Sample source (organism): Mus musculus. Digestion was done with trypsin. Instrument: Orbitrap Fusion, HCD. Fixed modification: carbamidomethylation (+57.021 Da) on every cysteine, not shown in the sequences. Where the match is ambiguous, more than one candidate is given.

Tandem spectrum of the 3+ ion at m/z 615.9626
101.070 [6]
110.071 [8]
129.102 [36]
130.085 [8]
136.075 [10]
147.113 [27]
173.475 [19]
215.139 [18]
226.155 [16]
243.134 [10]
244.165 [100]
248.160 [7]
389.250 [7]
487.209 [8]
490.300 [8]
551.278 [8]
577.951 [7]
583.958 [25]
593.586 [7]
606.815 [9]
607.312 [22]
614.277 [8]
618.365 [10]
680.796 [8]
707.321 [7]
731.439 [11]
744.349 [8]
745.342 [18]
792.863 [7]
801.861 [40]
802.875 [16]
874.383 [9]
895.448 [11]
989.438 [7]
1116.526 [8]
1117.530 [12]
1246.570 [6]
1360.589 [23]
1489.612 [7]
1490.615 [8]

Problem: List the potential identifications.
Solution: IEDEK(gg)KDEEKEDPK, probability 0.85 or IEDEKK(gg)DEEKEDPK, probability 0.10
The fragments leave the site open.

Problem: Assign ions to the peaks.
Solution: y1-18 at 129.102, y1-17 at 130.085, y1 at 147.113, a2 at 215.139, y2-18 at 226.155, b2 at 243.134, y2 at 244.165, b4 at 487.209, b11^2+ at 744.349, b12-18^2+ at 792.863, b12^2+ at 801.861, y8 at 989.438, y9 at 1117.530